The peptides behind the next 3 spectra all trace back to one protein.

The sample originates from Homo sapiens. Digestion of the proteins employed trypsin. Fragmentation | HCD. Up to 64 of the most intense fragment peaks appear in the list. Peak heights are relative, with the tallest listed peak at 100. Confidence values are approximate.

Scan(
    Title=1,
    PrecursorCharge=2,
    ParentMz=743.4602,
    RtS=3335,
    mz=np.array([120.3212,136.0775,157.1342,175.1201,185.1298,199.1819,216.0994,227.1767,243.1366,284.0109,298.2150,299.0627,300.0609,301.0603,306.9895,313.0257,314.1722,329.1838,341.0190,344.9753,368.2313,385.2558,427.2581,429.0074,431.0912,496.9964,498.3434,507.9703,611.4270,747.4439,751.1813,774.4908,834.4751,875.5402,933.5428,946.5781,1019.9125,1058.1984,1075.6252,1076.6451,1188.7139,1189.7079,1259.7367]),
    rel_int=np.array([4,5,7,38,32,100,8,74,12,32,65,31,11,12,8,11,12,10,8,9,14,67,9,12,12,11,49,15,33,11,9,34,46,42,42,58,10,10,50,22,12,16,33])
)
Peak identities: [(175.1201, "y1"), (385.2558, "y3"), (498.3434, "y4"), (611.4270, "y5"), (774.4908, "y6"), (875.5402, "y7"), (946.5781, "y8"), (1075.6252, "y9"), (1188.7139, "y10"), (1259.7367, "y11"), (227.1767, "b2"), (298.2150, "b3"), (368.2313, "y3-NH3"), (199.1819, "a2"), (157.1342, "int. LA-CO"), (185.1298, "int. LA"), (243.1366, "int. LE"), (314.1722, "int. ALE"), (427.2581, "int. LALE"), (136.0775, "Imm-Y"), (1189.7079, "y10 M+1")]
Potential peptides: {"ILALEATYLLPLR": 0.99}

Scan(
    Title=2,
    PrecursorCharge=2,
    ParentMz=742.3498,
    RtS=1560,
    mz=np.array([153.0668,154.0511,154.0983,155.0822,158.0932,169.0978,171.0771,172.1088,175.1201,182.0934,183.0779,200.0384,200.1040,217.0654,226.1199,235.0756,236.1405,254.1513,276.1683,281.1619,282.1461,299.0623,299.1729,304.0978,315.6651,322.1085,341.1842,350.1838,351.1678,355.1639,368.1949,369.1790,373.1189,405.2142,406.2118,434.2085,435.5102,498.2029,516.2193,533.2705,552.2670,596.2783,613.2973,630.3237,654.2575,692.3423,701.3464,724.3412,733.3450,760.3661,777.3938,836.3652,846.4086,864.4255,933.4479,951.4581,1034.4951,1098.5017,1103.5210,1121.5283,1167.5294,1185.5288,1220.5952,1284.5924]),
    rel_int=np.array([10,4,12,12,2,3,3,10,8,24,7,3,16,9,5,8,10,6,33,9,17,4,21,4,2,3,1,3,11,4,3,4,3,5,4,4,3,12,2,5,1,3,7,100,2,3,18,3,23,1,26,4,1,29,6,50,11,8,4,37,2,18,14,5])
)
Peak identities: [(175.1201, "y1"), (276.1683, "y2"), (405.2142, "y3"), (533.2705, "y4"), (630.3237, "y5"), (777.3938, "y6"), (864.4255, "y7"), (951.4581, "y8"), (1098.5017, "y9"), (1185.5288, "y10"), (1284.5924, "y11"), (200.1040, "b2"), (299.1729, "b3"), (158.0932, "y1-NH3"), (613.2973, "y5-NH3"), (760.3661, "y6-NH3"), (846.4086, "y7-H2O"), (933.4479, "y8-H2O"), (1034.4951, "y9-CH4SO"), (1121.5283, "y10-CH4SO"), (1220.5952, "y11-CH4SO"), (182.0934, "b2-H2O"), (183.0779, "b2-NH3"), (281.1619, "b3-H2O"), (282.1461, "b3-NH3"), (368.1949, "b4-H2O"), (369.1790, "b4-NH3"), (516.2193, "b5-NH3"), (836.3652, "b8-H2O"), (172.1088, "a2"), (733.3450, "prec-H2O^2+"), (217.0654, "int. SM[Oxidation]-H2O"), (226.1199, "int. PQ"), (235.0756, "int. SM[Oxidation]"), (304.0978, "int. SM[Oxidation]S-H2O"), (322.1085, "int. SM[Oxidation]S"), (355.1639, "int. PQE")]
Potential peptides: {"QAVSM[Oxidation]SSFPQETR": 0.99}

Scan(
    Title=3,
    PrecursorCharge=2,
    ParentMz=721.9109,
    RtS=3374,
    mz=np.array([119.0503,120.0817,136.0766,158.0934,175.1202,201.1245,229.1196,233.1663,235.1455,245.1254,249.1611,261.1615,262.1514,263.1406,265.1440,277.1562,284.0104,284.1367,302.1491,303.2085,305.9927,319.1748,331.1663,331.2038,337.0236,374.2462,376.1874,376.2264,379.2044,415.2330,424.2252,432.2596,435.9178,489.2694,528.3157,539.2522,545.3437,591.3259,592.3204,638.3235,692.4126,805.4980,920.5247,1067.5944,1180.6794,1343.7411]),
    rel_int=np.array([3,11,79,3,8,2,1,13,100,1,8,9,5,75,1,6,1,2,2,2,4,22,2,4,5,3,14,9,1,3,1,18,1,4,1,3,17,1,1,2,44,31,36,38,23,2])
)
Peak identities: [(175.1202, "y1"), (262.1514, "y2"), (319.1748, "y3"), (432.2596, "y4"), (545.3437, "y5"), (692.4126, "y6"), (805.4980, "y7"), (920.5247, "y8"), (1067.5944, "y9"), (1180.6794, "y10"), (1343.7411, "y11"), (263.1406, "b2"), (376.2264, "b3"), (638.3235, "b5"), (158.0934, "y1-NH3"), (302.1491, "y3-NH3"), (415.2330, "y4-NH3"), (528.3157, "y5-NH3"), (235.1455, "a2"), (201.1245, "int. DI-CO"), (229.1196, "int. DI"), (233.1663, "int. LF-CO"), (249.1611, "int. YL-CO"), (261.1615, "int. LF"), (277.1562, "int. YL"), (374.2462, "int. IFL"), (376.1874, "int. LFD"), (424.2252, "int. YLF"), (539.2522, "int. YLFD"), (120.0817, "Imm-F"), (136.0766, "Imm-Y")]
Potential peptides: {"VYLFDIFLLGSR": 0.99}

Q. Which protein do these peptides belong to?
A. piRNA biogenesis protein EXD1 (EXD1, Q8NHP7).

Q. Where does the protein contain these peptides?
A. VYLFDIFLLGSR (127-138), ILALEATYLLPLR (248-260), QAVSMSSFPQETR (464-476).

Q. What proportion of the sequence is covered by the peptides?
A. The sequence coverage is 38 of 514 residues, equal to 7%.